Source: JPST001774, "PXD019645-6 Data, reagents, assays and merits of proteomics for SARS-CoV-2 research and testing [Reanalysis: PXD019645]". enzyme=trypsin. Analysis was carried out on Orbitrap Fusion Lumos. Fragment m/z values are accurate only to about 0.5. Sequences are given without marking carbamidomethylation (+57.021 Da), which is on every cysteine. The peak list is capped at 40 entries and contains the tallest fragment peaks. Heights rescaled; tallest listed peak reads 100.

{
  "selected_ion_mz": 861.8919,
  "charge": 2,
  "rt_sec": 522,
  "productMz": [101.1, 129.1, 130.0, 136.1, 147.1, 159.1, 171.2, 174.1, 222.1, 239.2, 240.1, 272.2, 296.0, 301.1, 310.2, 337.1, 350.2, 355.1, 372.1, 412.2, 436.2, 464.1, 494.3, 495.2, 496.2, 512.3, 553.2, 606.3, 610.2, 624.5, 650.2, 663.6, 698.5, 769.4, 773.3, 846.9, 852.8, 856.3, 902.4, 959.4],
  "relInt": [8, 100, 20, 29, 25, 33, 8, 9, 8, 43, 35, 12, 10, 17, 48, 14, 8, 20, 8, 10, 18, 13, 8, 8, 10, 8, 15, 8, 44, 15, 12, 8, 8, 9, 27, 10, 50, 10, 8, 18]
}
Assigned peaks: 129.1 y1-H2O, 852.8 prec-H2O²⁺, 310.2 y2, 610.2 y5, 239.2 b2-H2O, 159.1 imm W, 136.1 imm Y, 773.3 y6, 147.1 y1, 355.1 b3-NH3, 959.4 y8, 553.2 y4, 496.2 y3, 412.2 b4-NH3, 512.3 b5-H2O, 372.1 b3, 101.1 a1, 698.5 b13-H2O²⁺, 902.4 y7
Peptide call: QKDGTSFGEYGGWYK (confidence 0.99)
Precursor mass error: +0.4 ppm
Bond coverage: 9 of 14
Residues the ladder does not order: Q1-D3, G4-F7